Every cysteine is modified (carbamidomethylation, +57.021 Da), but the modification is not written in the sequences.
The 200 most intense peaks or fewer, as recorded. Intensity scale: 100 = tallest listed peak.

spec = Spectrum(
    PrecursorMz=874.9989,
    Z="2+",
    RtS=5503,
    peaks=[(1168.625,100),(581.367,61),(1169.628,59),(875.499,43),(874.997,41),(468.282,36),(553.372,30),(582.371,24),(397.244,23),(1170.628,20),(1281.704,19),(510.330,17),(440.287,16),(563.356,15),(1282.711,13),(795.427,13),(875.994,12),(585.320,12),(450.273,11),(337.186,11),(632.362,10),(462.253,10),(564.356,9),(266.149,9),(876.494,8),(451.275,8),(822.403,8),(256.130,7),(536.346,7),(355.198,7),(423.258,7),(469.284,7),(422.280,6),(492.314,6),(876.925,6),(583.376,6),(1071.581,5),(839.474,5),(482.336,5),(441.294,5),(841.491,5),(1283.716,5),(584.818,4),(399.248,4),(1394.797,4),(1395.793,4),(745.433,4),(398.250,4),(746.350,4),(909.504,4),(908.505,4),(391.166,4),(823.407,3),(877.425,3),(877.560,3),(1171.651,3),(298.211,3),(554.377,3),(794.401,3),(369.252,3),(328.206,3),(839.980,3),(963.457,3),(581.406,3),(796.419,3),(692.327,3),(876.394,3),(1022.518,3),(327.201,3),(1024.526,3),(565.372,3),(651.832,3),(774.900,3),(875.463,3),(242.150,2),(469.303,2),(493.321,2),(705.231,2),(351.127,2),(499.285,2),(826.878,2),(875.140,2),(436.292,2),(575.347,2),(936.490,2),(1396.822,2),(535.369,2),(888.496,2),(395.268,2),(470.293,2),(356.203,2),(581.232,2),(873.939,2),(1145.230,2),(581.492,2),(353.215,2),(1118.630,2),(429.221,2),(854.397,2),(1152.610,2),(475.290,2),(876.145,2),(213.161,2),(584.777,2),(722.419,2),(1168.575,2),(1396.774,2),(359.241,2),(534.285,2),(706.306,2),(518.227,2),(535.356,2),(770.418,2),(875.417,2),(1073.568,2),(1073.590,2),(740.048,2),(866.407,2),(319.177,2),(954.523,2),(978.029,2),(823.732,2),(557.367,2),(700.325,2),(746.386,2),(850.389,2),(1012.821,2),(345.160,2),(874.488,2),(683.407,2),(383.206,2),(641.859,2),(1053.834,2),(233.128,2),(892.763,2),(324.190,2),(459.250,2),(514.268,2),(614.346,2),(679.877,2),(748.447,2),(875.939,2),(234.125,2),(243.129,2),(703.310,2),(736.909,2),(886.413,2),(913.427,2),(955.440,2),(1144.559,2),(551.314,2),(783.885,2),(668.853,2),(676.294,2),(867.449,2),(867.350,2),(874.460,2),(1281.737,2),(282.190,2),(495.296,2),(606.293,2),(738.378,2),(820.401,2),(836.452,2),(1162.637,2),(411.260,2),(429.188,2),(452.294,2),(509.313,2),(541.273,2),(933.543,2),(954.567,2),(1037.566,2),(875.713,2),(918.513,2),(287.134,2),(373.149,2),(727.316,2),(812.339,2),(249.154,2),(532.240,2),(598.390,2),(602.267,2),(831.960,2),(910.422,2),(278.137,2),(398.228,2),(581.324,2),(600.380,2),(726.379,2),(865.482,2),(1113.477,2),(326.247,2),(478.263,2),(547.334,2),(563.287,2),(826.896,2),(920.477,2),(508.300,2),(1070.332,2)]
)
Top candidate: APSVLLPYIYGLDLSK (prob. 0.99)
Modifications: none
Molecular formula: C84H133N17O23
Theoretical neutral mass: 1747.9760 Da
Mass error: +4.1 ppm
Cleavages seen: 11 of 15
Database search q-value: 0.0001
Observed mass: 1747.983 Da
Order taken from the database: P2-S3, D13-K16
Identified fragments:
internal VL 213.16
b3 256.13
a4 327.20
b4-H2O 337.19
b4 355.20
b4 isotope 356.20
internal PSVL 397.24
internal PSVL isotope 398.25
a5 440.29
a5 isotope 441.29
b5-H2O 450.27
y4 462.25
b5 468.28
b5 isotope 469.28
internal PSVLL 510.33
a6 553.37
a6 isotope 554.38
b6-H2O 563.36
b6-H2O isotope 564.36
y5 575.35
b6 581.37
b6 isotope 582.37
b6 2nd isotope 583.38
y10++ 584.82
y6-H2O 614.35
y6 632.36
y7 795.43
y15++ 839.47
y15++ isotope 839.98
b8 841.49
precursor++ 875.00
y8 908.51
y8 isotope 909.50
b9 954.57
y9 1071.58
y10 1168.63
y10 isotope 1169.63
y10 2nd isotope 1170.63
y11 1281.70
y11 isotope 1282.71
y11 2nd isotope 1283.72
y12 1394.80
y12 isotope 1395.79

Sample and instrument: The material is from Adineta vaga. Sample details: material: whole animal soluble protein extract. Proteolysis: trypsin. These spectra were measured on timsTOF Pro.